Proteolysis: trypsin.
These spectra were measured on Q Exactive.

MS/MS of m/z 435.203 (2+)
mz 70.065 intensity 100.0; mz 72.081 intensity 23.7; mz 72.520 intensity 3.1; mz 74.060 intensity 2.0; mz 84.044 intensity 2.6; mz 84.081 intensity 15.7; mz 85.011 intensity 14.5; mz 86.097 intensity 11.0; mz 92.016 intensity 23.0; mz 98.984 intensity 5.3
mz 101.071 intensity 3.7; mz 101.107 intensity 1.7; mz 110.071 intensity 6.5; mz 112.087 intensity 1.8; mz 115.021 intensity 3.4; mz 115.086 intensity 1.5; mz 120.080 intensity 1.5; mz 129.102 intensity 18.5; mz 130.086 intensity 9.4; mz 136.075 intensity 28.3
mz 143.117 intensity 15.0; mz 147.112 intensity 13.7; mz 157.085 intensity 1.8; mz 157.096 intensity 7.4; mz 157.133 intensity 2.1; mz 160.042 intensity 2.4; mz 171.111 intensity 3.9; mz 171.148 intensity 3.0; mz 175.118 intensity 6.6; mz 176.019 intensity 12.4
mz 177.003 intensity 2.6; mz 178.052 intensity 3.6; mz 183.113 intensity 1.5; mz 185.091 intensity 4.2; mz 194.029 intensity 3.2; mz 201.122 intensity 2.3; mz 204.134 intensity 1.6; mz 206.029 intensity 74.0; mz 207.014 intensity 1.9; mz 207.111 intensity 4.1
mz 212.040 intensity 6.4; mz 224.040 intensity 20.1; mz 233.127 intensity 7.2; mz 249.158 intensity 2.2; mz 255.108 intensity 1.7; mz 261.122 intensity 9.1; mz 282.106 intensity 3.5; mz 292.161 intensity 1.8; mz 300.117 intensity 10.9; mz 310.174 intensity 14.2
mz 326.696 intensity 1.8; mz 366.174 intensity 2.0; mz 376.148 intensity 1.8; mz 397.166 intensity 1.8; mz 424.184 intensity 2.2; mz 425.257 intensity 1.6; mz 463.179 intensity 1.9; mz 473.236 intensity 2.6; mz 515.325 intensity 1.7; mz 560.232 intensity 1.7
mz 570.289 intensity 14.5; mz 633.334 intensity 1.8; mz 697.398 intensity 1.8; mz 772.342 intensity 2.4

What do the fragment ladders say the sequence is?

The precursor is at m/z 435.203, its charge is 2+, and its neutral mass is 868.391 Da.

Here is the y series, read from the C-terminus and starting from water plus a proton (19.018):
y1 147.112: +128.094 = K
y2 310.174: +163.062 = Y
y3 473.236: +163.062 = Y
y4 570.289: +97.053 = P
y6 772.342: +202.053 = tentatively D + S, order unknown
Delta (MH+ - last y): 97.06 = P

Starting from a proton (1.007), the b series reads from the N-terminus:
b2 185.091: +184.084 = tentatively P + S, order unknown
b3 300.117: +115.026 = D
b4 397.166: +97.049 = P
b5 560.232: +163.066 = Y
The last b ion falls 291.16 short of MH+ minus water, which corresponds to tentatively K + Y, order unknown

b 185.091 plus y 772.342 differs from the neutral mass plus two protons by 87.03 = S

The peptide in the match is PSDPYYK, at 868.397 Da by calculation.

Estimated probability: 99%
Fragment assignments: {"147.112": "y1", "310.174": "y2", "473.236": "y3", "570.289": "y4", "772.342": "y6", "185.091": "b2", "300.117": "b3", "397.166": "b4", "560.232": "b5", "129.102": "y1-H2O", "130.086": "y1-NH3", "292.161": "y2-H2O", "282.106": "b3-H2O", "157.096": "a2", "376.148": "internal-DPY", "424.184": "internal-PYY", "463.179": "internal-SDPY", "70.065": "imm(P)", "84.081": "imm(K-NH3)", "101.107": "imm(K)", "136.075": "imm(Y)"}